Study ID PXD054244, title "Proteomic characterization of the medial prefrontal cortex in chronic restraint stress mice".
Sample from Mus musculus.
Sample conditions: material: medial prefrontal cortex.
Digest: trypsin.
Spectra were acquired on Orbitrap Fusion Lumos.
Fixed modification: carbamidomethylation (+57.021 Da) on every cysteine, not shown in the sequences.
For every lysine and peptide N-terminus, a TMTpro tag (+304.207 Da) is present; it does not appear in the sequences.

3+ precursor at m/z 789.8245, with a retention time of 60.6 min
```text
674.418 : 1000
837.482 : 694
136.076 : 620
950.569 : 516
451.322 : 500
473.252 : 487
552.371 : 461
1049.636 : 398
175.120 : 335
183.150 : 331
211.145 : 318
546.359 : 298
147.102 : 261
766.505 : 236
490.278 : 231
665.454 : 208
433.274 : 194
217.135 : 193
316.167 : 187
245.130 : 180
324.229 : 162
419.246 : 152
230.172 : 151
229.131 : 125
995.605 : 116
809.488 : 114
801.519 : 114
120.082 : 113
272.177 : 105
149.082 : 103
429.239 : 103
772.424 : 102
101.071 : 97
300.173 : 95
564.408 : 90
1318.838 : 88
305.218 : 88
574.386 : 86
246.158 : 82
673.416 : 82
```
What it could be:
  GALQYLVPILTQTLTK (confidence 99%)
Mods: only the fixed ones
Monoisotopic mass: 2366.4434 Da
Precursor error: +3.5 ppm
Matched intensity: 66%
Bonds covered: 11 of 15
Protein match: Importin subunit beta-1 (Kpnb1, P70168)
Position in protein: 317-332
Organism: Mus musculus
Residues the ladder does not order: G1-A2, P8-L10, T11-Q12
Matched peaks: 101.071 [immonium Q]; 136.076 [immonium Y]; 183.150 [int(PI-CO)]; 211.145 [int(PI)]; 305.218 [cleaved tag]; 324.229 [y3-H2O++]; 433.274 [b2+]; 451.322 [y1+]; 546.359 [b3+]; 552.371 [y2+]; 665.454 [y3+]; 674.418 [b4+]; 766.505 [y4+]; 809.488 [a5+]; 837.482 [b5+]; 950.569 [b6+]; 995.605 [y6+]; 1049.636 [b7+]; 1318.838 [y9+]